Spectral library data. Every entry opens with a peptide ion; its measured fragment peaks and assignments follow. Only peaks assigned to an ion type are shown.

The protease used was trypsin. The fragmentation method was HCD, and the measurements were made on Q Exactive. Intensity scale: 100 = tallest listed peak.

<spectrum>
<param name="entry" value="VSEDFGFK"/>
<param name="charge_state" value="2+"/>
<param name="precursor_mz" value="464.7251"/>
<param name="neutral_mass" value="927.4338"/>
<x>72.0818 84.0454 84.0817 102.0558 120.0815 129.1029 130.0869 147.1134 159.1135 169.0979 187.1086 199.0720 217.0829 235.1086 263.1037 294.1820 332.1100 351.2042 498.2735 613.3013 724.3317 742.3445 811.3647 829.3760</x>
<relInt>100 2 3 3 12 5 2 5 17 2 11 1 2 2 2 4 2 6 11 7 2 12 2 33</relInt>
<annotation>"imm(V)" "imm(E-H2O)" "imm(K-NH3)" "imm(E)" "imm(F)" "y1-H2O+" "y1-NH3+" "y1+" "a2+" "b2-H2O+" "b2+" "internal SE-H2O" "internal SE" "internal DF-CO" "internal DF" "y2+" "internal SED" "y3+" "y4+" "y5+" "y6-H2O+" "y6+" "y7-H2O+" "y7+"</annotation>
</spectrum>
Reliability: 99%

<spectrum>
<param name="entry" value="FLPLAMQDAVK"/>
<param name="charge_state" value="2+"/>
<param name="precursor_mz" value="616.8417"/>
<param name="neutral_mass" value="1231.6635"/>
<x>86.0973 120.0815 129.1030 130.0869 147.1134 183.1500 211.1450 228.1721 233.1657 261.1608 282.1819 317.2198 413.2238 414.1990 432.2458 446.1705 486.7646 541.2833 560.3072 656.3073 691.3475 762.3842 875.4679 972.5218</x>
<relInt>14 27 3 3 7 41 26 2 50 12 12 3 2 2 2 2 100 3 4 4 15 65 23 53</relInt>
<annotation>"imm(L/I)" "imm(F)" "y1-H2O+" "y1-NH3+" "y1+" "internal LP-CO" "internal LP" "y2-H2O+" "a2+" "b2+" "internal PLA" "y3+" "internal PLAM" "internal QDAV" "y4+" "internal AMQD" "y9++" "internal PLAMQ" "y5+" "internal PLAMQD" "y6+" "y7+" "y8+" "y9+"</annotation>
</spectrum>
Reliability: 99%